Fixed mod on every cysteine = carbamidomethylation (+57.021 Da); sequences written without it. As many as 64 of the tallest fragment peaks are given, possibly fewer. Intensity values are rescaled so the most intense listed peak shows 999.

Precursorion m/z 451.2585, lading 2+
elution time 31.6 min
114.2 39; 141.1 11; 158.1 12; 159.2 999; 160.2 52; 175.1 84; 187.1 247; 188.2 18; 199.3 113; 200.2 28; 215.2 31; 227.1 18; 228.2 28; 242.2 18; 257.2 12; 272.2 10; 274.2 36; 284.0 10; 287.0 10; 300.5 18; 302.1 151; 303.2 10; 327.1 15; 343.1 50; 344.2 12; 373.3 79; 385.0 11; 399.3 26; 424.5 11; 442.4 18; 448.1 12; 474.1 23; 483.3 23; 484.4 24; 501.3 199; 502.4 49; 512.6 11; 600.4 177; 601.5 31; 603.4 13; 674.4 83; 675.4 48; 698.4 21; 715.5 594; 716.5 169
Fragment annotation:
159.2 → a2
175.1 → y1
187.1 → b2
302.1 → b3
373.3 → y3
483.3 → y4-18
501.3 → y4
502.4 → y4 13C
600.4 → y5
601.5 → y5 13C
698.4 → y6-17
715.5 → y6
716.5 → y6 13C
Peptide: SVDVQVVR, probability 0.99
PTMs: none | Formula: C38H68N12O13 | Bond coverage: 5 of 7 | Measured neutral mass: 900.502 Da

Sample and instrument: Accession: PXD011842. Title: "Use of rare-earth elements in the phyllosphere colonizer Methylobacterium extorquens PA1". The specimen is from Methylorubrum extorquens PA1. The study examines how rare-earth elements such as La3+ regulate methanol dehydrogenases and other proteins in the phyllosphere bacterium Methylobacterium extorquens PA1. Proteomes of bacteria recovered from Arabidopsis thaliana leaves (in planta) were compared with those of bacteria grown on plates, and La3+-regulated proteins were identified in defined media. The digestion used trypsin. These are HCD spectra acquired on Orbitrap Fusion. MS2 resolution: low (0.5 m/z tolerance).